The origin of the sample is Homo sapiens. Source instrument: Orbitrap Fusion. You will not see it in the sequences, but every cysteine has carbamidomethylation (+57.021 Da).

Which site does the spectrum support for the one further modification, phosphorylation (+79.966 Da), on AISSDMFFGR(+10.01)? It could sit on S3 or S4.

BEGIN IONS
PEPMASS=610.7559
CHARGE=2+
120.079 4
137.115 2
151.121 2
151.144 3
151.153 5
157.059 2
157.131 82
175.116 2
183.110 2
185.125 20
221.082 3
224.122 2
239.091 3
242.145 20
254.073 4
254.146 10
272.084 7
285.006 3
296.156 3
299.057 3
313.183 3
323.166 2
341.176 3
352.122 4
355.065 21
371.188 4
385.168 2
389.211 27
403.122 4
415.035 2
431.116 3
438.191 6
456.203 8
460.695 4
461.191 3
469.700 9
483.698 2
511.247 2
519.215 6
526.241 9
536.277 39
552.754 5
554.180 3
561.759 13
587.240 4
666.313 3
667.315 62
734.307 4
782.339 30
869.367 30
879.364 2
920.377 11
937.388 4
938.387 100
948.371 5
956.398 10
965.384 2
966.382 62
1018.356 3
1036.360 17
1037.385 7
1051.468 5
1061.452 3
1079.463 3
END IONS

Looking at b3 at 352.122 and y7 at 869.367, the match is with S3, not with S4. The site is S3, and the peptide is written AIS(+79.97)SDMFFGR(+10.01).

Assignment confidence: 0.99
Labelled peaks:
938.387: b9-H3PO4
157.131: a2
667.315: y5
536.277: y4
782.339: y6
869.367: y7
389.211: y3
185.125: b2
242.145: y2
1036.360: b9
561.759: prec-H3PO4++
254.146: b3-H3PO4
526.241: y9-H3PO4++
469.700: y8-H3PO4++
456.203: b5-H3PO4
1051.468: y9-H3PO4
352.122: b3
734.307: b7-H3PO4
587.240: b6-H3PO4
120.079: imm(F)
1018.356: b9-H2O
341.176: b4-H3PO4
554.180: b5